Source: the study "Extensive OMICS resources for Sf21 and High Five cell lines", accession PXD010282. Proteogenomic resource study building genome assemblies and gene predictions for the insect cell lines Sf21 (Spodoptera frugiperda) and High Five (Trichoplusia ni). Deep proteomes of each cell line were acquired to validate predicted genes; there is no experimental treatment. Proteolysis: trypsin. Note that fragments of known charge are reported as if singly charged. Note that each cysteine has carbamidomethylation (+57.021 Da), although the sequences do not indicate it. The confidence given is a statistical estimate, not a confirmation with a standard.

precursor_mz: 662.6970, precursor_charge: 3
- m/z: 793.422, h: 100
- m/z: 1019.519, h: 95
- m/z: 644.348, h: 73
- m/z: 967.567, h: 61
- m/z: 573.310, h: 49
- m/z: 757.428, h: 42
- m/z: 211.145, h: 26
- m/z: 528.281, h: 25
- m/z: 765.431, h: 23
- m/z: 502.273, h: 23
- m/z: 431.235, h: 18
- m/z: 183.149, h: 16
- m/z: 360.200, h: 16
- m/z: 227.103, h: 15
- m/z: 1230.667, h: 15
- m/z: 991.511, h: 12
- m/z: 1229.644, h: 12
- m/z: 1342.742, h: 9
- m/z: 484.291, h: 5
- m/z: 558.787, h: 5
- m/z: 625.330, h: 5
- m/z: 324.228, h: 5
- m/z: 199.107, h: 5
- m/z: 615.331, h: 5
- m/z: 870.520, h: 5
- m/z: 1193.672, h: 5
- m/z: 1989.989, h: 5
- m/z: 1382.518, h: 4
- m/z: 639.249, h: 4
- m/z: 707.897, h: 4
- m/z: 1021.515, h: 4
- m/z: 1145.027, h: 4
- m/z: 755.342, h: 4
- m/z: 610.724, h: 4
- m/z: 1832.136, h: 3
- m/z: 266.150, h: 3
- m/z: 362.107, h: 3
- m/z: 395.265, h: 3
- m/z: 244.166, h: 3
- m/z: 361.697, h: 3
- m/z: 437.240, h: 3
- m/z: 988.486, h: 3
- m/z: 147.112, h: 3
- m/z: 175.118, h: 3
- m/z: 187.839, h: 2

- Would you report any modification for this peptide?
  No, none.

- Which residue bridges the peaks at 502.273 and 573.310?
  The gap comes to 71.037. The residue that fits is alanine (A), residue mass 71.037.

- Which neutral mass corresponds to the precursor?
  M = (m/z − 1.00728) × 3 = 1985.069 Da.

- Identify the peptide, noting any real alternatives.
  1) RLEEPPAPEPLIAAAAGAGR | very strong

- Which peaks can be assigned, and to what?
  {"175.12": "y1", "183.15": "internal PL-CO", "199.11": "internal EP-CO", "211.15": "internal PL", "227.10": "internal EP", "266.15": "internal PPA", "324.23": "internal PLI", "360.20": "y4", "361.70": "b6²⁺", "395.27": "internal PLIA", "431.24": "y5", "437.24": "internal PEPL", "484.29": "y11²⁺", "502.27": "y6", "528.28": "b4", "558.79": "b10²⁺", "573.31": "y7", "615.33": "b11²⁺", "625.33": "b5", "644.35": "y8", "757.43": "y9", "765.43": "a7", "793.42": "b7", "870.52": "y10", "967.57": "y11", "1019.52": "b9", "1193.67": "y13", "1229.64": "b11", "1342.74": "b12"}

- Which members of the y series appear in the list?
  y1, y4, y5, y6, y7, y8, y9, y10, y11 and y13.

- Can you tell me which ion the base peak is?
  The m/z 793.422 peak is b7, meaning the first 7 residues (RLEEPPA), charge 1+.